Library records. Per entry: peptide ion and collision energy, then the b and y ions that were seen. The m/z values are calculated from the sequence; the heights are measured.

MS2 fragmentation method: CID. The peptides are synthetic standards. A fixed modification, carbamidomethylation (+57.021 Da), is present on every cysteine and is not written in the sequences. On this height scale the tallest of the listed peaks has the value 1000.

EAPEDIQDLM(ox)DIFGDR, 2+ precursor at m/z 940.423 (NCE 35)
290.146: 2 y2
298.140: 16 b3
347.167: 55 y3
427.182: 19 b4
494.236: 189 y4
542.209: 18 b5
607.320: 42 y5
613.280: 2 y10²⁺
655.293: 62 b6
722.347: 144 y6
727.335: 8 y12²⁺
783.352: 46 b7
791.856: 14 y13²⁺
840.383: 1000 y14²⁺
869.382: 135 y7
875.901: 12 y15²⁺
898.379: 62 b8
982.466: 129 y8
1011.463: 38 b9
1097.493: 243 y9
1158.498: 31 b10
1225.552: 294 y10
1273.525: 23 b11
1338.636: 64 y11
1386.609: 92 b12
1453.663: 67 y12
1533.678: 61 b13
1582.705: 8 y13
1590.699: 4 b14
1679.758: 13 y14
1705.726: 16 b15

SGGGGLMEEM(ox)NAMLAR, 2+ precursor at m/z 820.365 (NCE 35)
246.156: 94 y2
259.104: 8 b4
316.125: 24 b5
359.240: 283 y3
429.209: 144 b6
476.223: 9 y8²⁺
490.281: 378 y4
560.250: 143 b7
561.318: 203 y5
606.265: 47 y10²⁺
662.807: 54 y11²⁺
675.361: 252 y6
689.292: 148 b8
691.317: 74 y12²⁺
719.828: 61 y13²⁺
748.339: 235 y14²⁺
776.849: 96 y15²⁺
822.396: 7 y7
951.439: 647 y8
965.370: 60 b10
1079.413: 68 b11
1080.481: 1000 y9
1150.450: 189 b12
1211.522: 941 y10
1281.491: 178 b13
1324.606: 71 y11
1381.627: 18 y12
1394.575: 202 b14
1438.649: 5 y13
1465.612: 167 b15
1495.670: 3 y14

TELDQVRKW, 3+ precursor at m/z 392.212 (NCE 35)
167.100: 3 y2²⁺
205.097: 5 y1
231.098: 125 b2
245.150: 1 y3²⁺
294.684: 2 y4²⁺
333.192: 1 y2
344.182: 6 b3
358.714: 42 y5²⁺
416.227: 61 y6²⁺
421.722: 1 b7²⁺
459.209: 7 b4
472.769: 1000 y7²⁺
485.769: 5 b8²⁺
489.293: 2 y3
537.291: 102 y8²⁺
588.362: 1 y4
686.336: 1 b6
716.420: 1 y5
831.447: 1 y6
842.437: 1 b7

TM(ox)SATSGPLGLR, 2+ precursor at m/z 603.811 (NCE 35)
175.119: 31 y1
249.090: 243 b2
288.203: 31 y2
336.122: 83 b3
345.224: 194 y3
350.211: 2 y7²⁺
400.735: 11 y8²⁺
407.159: 163 b4
436.253: 6 y9²⁺
458.309: 32 y4
479.769: 11 y10²⁺
508.207: 93 b5
553.287: 59 y11²⁺
555.361: 239 y5
595.239: 596 b6
612.383: 408 y6
652.261: 25 b7
699.415: 392 y7
749.313: 1 b8
800.462: 554 y8
862.398: 81 b9
871.500: 242 y9
919.419: 12 b10
958.532: 1000 y10
1032.503: 68 b11